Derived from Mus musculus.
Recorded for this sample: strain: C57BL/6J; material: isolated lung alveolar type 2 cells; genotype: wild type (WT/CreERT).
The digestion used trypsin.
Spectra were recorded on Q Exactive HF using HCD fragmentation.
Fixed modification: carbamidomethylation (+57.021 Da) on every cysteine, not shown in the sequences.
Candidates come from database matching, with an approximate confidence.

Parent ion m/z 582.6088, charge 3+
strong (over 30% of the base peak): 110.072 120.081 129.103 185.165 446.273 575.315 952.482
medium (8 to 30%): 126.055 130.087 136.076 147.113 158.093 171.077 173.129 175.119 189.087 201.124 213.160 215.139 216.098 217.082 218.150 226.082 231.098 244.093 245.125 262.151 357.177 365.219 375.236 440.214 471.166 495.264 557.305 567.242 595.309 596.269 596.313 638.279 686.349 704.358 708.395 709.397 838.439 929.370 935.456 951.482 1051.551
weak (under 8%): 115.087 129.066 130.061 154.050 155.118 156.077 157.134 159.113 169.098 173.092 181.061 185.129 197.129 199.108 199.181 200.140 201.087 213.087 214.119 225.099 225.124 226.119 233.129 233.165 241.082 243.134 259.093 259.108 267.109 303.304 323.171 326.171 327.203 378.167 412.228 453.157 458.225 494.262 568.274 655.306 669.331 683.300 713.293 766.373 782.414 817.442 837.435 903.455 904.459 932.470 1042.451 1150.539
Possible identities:
#1 SELEHSMDLEEALSR (0.99)
Formula: C71H116N20O29S
Precursor error: +6.2 ppm
Matched intensity: 29%
Bonds covered: 11 of 14
Order not fixed by the main ion series: S1-E2, L3-H5
Ion assignments: y_5 at 575.315, H immonium at 110.072, y_4 at 446.273, b_8 at 929.370, y_3 at 375.236, y_1 at 175.119, a_2 at 189.087, y_6 at 704.358, y_2 at 262.151, int HSMD at 471.166, b_2 at 217.082, y_2-NH3 at 245.125, y_5-H2O at 557.305, y_6-H2O at 686.349, b_5 at 596.269, y_1-NH3 at 158.093, b_6 at 683.300, a_6 at 655.306, a_5 at 568.274, y_7 at 817.442, y_8-NH3^2 at 458.225, y_10 at 1150.539, y_8 at 932.470, b_9 at 1042.451